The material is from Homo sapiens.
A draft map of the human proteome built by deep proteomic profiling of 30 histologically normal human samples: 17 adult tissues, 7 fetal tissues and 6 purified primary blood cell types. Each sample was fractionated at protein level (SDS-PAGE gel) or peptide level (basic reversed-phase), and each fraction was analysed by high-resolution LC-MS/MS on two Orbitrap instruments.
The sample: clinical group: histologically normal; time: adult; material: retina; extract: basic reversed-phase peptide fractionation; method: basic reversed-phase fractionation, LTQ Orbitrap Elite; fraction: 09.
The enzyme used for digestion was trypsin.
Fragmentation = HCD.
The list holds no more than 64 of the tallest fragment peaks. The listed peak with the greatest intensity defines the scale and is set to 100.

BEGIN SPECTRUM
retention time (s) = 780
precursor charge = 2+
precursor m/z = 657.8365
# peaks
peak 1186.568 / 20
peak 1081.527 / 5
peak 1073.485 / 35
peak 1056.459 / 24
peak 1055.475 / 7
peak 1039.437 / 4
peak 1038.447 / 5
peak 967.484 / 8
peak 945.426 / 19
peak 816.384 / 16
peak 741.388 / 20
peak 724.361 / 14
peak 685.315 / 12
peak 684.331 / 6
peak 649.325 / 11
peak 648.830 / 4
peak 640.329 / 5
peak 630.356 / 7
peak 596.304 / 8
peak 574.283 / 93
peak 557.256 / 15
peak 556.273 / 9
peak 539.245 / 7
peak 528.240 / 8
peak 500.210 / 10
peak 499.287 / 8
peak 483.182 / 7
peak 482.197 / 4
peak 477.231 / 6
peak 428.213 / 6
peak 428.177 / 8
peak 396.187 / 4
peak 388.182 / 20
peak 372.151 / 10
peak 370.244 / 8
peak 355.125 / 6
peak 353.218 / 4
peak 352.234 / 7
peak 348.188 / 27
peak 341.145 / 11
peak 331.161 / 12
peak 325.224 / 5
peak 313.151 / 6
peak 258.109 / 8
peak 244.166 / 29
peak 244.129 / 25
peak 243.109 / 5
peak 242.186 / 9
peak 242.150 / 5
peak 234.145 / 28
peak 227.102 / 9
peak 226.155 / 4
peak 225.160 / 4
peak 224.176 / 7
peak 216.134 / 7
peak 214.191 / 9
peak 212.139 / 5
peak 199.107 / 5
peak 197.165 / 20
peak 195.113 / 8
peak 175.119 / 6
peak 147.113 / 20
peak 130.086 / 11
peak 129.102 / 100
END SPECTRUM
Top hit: KIQENQPENSK
Match probability: 0.99
Mods: none
Calculated mass: 1313.6575 Da
Error: +0.7 ppm
Explained intensity: 79%
Cleavages seen: 9 of 10
Observed mass: 1313.658 Da
Stretches of unproven order: N5-Q6
Assigned peaks:
129.102: y1-H2O
130.086: y1-NH3
147.113: y1
199.107: internal-PE-CO
214.191: a2
216.134: y2-H2O
224.176: b2-H2O
225.160: b2-NH3
227.102: internal-PE
234.145: y2
242.150: internal-IQ
242.186: b2
243.109: internal-NQ
258.109: internal-QE
331.161: y3-NH3
341.145: internal-PEN
348.188: y3
352.234: b3-H2O
353.218: b3-NH3
370.244: b3
372.151: internal-QEN
428.177: internal-PENS
477.231: y4
499.287: b4
500.210: internal-QENQ
528.240: y9-H2O 2+
556.273: y5-H2O
557.256: y5-NH3
574.283: y5
596.304: b5-NH3
648.830: parent-H2O 2+
649.325: parent-NH3 2+
684.331: y6-H2O
685.315: y6-NH3
724.361: b6-NH3
741.388: b6
816.384: y7
945.426: y8
967.484: b8
1055.475: y9-H2O
1056.459: y9-NH3
1073.485: y9
1081.527: b9
1186.568: y10